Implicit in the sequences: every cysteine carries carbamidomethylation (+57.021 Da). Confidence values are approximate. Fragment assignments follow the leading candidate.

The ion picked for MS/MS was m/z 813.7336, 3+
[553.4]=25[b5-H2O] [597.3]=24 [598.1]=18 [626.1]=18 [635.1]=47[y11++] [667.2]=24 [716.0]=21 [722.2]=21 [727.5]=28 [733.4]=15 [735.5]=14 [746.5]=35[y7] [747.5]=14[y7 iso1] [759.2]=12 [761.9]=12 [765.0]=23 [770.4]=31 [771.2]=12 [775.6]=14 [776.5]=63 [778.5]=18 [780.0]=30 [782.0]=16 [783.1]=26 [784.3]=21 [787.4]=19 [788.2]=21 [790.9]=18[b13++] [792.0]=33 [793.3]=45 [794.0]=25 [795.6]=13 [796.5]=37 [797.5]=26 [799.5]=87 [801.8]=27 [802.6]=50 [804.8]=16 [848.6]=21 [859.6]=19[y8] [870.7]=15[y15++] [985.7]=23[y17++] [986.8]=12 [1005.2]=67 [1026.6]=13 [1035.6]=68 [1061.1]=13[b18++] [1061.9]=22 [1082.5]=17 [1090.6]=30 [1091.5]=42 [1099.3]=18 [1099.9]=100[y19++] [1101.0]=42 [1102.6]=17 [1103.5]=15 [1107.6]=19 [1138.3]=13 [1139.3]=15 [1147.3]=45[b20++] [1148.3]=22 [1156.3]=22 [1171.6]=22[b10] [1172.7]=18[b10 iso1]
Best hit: IKEVTERAEDEEEINAELTAK + a sodium ion in place of a proton (+21.982 Da) (site open) (very likely)

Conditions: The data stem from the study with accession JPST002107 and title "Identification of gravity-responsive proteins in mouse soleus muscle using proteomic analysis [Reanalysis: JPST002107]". The sample was prepared from Mus musculus. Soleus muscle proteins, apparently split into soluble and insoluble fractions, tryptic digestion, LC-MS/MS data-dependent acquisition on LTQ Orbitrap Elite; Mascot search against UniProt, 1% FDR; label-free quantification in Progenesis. Recorded for this sample: strain: C57BL/6J; material: soleus muscle; treatment: hindlimb unloading. The digest was prepared with trypsin. The measurements were made on LTQ Orbitrap Elite. Low-resolution MS/MS; allow 0.5 m/z on fragment masses.